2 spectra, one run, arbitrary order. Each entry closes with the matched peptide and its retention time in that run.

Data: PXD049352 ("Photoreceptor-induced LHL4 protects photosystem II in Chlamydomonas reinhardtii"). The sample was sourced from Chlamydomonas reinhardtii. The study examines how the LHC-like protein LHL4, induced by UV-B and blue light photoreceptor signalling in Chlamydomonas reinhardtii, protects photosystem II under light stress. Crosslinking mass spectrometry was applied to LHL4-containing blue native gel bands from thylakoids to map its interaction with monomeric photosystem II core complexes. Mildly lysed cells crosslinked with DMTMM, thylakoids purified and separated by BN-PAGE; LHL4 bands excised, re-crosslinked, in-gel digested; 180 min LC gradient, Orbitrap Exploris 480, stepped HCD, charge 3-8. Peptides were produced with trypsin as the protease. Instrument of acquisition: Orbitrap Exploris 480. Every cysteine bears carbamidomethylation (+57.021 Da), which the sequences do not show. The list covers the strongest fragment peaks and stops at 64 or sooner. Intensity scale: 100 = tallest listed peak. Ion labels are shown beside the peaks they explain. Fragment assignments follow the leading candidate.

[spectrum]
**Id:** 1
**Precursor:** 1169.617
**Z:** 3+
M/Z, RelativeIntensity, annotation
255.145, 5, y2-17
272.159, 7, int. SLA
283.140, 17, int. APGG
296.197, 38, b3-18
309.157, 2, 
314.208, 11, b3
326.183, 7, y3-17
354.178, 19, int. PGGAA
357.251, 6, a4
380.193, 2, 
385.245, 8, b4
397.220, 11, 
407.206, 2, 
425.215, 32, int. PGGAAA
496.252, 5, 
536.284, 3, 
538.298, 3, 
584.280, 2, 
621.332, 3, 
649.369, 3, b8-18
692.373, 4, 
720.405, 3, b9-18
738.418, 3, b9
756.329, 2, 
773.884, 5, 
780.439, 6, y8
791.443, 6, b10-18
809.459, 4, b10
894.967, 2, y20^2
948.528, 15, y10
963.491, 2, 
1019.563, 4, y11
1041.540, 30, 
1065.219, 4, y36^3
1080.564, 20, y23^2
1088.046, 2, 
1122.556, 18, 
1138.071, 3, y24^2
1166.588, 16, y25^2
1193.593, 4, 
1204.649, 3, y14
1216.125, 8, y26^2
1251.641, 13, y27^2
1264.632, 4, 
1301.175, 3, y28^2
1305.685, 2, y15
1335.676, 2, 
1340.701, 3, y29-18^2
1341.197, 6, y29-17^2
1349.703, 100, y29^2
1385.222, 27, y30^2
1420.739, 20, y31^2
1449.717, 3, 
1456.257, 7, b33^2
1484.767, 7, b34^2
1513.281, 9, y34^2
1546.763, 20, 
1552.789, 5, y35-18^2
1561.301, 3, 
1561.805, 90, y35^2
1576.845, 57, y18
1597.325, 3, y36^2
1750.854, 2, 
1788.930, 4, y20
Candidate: LSLAPGGAAAPVAVGDTNRPN(+0.98)GLTTGGAAPAPSGPVAPR, probability 0.95
RT (min): 76.1

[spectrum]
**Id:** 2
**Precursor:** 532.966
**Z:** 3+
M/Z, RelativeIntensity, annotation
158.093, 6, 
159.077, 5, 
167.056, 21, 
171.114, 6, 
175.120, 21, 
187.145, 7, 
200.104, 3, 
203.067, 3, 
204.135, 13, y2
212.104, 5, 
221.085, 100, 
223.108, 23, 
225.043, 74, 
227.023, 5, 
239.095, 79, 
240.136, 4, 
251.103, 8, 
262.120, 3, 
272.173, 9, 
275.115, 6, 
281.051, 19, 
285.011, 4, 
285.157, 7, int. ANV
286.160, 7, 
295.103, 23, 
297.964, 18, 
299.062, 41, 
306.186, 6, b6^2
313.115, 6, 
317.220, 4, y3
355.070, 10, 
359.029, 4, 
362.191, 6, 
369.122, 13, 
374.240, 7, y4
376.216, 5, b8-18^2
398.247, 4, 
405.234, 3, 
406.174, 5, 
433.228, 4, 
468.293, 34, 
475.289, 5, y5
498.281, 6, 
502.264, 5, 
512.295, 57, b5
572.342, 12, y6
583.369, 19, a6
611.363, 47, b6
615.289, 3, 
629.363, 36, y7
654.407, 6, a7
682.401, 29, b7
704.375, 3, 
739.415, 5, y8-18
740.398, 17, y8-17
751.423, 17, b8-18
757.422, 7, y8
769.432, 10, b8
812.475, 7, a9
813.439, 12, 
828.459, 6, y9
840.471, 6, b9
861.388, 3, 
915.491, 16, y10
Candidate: RLGANVASAQGPTGLGK, probability 0.99
RT (min): 39.0